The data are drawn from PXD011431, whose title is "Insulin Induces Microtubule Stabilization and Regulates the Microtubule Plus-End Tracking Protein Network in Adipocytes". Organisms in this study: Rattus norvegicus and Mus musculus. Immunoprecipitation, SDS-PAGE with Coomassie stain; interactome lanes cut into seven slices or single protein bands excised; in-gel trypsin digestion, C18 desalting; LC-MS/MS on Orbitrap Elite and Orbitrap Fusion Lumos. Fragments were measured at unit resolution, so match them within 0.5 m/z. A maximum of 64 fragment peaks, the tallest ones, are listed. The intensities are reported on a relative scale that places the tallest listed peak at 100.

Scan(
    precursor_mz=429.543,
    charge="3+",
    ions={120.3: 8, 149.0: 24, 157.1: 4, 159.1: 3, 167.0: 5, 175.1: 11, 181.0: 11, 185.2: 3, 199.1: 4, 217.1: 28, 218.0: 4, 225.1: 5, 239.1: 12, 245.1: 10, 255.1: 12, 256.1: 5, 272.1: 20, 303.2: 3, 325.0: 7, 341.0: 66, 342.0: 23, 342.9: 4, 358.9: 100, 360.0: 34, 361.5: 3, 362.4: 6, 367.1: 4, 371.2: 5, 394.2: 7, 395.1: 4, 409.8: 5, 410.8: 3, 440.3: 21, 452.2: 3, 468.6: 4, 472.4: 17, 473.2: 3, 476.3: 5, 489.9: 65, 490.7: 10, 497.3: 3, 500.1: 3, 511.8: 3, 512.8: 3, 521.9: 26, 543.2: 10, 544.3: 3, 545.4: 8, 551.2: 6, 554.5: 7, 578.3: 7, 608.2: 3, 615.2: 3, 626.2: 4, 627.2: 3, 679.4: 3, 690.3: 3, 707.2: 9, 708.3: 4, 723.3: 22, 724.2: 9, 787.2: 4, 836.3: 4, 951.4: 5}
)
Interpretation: DEVRPM[Oxidation]DGVPR [0.99]
PTMs: oxidation on M6 | Calculated mass: 1285.6085 Da | Share of listed intensity explained: 22% | Cleavages seen: 8 of 10 | Measured neutral mass: 1285.607 Da
Fragment matches: y1 +R at 175.1; y2 +P at 272.1; y3 +V at 371.2; y5 +DG at 543.2; y6 +M[Oxidation] at 690.3; y7²⁺ +P at 394.2; y8²⁺ +R at 472.4; y9²⁺ +V at 521.9; b2 +DE at 245.1; b4 +VR at 500.1; y1-H2O at 157.1; y2-NH3 at 255.1; a2 at 217.1; y5+i at 544.3